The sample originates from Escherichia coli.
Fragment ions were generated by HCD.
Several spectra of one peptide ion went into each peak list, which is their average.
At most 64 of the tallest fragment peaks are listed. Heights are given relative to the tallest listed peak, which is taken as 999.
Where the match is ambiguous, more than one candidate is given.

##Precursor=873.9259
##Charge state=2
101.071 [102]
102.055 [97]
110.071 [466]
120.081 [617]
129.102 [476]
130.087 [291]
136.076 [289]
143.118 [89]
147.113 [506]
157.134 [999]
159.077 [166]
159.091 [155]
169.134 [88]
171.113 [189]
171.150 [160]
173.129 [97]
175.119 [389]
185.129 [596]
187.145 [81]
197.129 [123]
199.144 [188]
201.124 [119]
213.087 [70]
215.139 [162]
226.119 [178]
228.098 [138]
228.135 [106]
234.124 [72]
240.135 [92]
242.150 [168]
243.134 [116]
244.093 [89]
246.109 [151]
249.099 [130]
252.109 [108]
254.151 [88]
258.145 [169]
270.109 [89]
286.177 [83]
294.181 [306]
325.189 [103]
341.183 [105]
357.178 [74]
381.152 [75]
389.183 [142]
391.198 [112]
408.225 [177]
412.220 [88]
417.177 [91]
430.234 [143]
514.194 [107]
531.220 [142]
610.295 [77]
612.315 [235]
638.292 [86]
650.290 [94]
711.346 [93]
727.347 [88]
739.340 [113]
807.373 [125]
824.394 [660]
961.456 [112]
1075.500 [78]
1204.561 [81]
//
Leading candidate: ALTGSLENHPDGFNFK (prob. 0.99)
Modified residues: none; Calculated mass: 1745.8373 Da; Intensity explained: 72%; Protein match: Inhibitor of vertebrate lysozyme (ivy, P0AD59); Taxon: Escherichia coli; Order taken from the database: A1-L2, G4-S5, L6-E7, G12-F13
Peak identities: y1 (147.11), y2 (294.18), y3 (408.23), y5 (612.32), y6 (727.35), y7 (824.39), y8 (961.46), y9 (1075.50), b2 (185.13), b3 (286.18), b5 (430.23), y1-H2O (129.10), y1-NH3 (130.09), y3-NH3 (391.20), y7-NH3 (807.37), b4-H2O (325.19), b5-H2O (412.22), a2 (157.13), internal-TG (159.08), internal-SL-CO (173.13), internal-LT-CO (187.15), internal-LT-H2O (197.13), internal-SL (201.12), internal-PD (213.09), internal-LT (215.14), internal-TGS-H2O (228.10), internal-GSL-H2O (240.14), internal-LE (243.13), internal-EN (244.09), internal-TGS (246.11), internal-NH (252.11), internal-GSL (258.15), internal-PDG (270.11), internal-LEN (357.18), internal-ENH (381.15), internal-PDGF (417.18), internal-PDGFN (531.22), E immonium (102.06), H immonium (110.07), F immonium (120.08)